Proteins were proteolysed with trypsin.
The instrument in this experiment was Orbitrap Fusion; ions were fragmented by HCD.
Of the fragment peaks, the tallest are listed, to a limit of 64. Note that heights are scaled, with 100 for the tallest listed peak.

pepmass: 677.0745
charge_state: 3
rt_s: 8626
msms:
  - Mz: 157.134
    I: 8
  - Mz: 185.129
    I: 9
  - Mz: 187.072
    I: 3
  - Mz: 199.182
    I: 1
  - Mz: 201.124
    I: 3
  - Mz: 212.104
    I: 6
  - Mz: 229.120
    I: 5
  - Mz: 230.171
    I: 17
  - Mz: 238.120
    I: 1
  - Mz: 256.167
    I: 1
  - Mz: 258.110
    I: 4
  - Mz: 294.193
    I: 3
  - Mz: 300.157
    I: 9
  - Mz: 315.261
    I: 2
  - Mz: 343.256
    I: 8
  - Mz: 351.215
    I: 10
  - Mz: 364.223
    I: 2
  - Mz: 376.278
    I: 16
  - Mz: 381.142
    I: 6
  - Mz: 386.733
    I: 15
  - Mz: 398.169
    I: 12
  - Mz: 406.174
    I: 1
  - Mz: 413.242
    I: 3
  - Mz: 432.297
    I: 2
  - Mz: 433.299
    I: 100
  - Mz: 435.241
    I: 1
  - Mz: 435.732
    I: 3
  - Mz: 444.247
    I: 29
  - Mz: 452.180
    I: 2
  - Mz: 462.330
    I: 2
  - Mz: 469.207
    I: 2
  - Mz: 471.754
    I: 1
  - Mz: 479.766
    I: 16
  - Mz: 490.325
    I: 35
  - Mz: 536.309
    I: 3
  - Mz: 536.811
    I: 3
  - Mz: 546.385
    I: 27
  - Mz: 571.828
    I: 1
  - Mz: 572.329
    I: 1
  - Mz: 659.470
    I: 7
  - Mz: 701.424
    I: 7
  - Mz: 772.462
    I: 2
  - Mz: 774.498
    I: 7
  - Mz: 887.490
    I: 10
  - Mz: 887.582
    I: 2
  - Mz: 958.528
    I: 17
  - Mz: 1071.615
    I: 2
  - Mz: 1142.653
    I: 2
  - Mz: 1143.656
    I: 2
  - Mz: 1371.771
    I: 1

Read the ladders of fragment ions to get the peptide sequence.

The precursor's neutral mass is 2028.202 Da, given m/z 677.0745 and charge 3+.

Take water plus a proton (19.018) as the start and read the y series from the C-terminus:
y1 376.278: +357.260 = K(+229.16)
y2 433.299: +57.021 = G
y3 546.385: +113.086 = L/I
y4 659.470: +113.085 = L/I
y5 774.498: +115.028 = D
y6 887.582: +113.084 = L/I
Last y ion to whole peptide (MH+): 1141.63 = a gap, left open

With a proton (1.007) as the starting point, the b ladder from the N-terminus reads:
b1 343.256: +342.249 = L/I with the terminal +229.16
b2 490.325: +147.069 = F
b4 701.424: +211.099 = a mass that would fit N + P
b5 772.462: +71.038 = A
b6 887.490: +115.028 = D
b7 958.528: +71.038 = A
b8 1071.615: +113.087 = L/I
b9 1142.653: +71.038 = A

So far the sequence reads [+229.1629]-LF[211.099]ADALALDLLGK[+229.1629], with masses in place of the unread parts. I and L are not distinguished.

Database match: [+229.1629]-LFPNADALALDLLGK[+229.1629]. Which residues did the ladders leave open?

- PN: calculated 211.096, observed 211.099
The peptide's calculated mass is 2028.203 Da.

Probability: 99%
Ion assignments: 157.134 -> int. AL-CO, 185.129 -> int. AL, 187.072 -> int. AD, 201.124 -> int. LD-CO, 212.104 -> int. PN, 229.120 -> int. LD, 230.171 -> cleaved tag, 256.167 -> int. ALA, 258.110 -> int. ADA, 300.157 -> int. DAL, 315.261 -> a1, 343.256 -> b1, 376.278 -> y1, 398.169 -> int. PNAD, 413.242 -> int. LALD, 433.299 -> y2, 462.330 -> a2, 469.207 -> int. PNADA, 490.325 -> b2, 546.385 -> y3, 659.470 -> y4, 701.424 -> b4, 772.462 -> b5, 774.498 -> y5, 887.490 -> b6, 887.582 -> y6, 958.528 -> b7, 1071.615 -> b8, 1142.653 -> b9, 1143.656 -> b9 M+1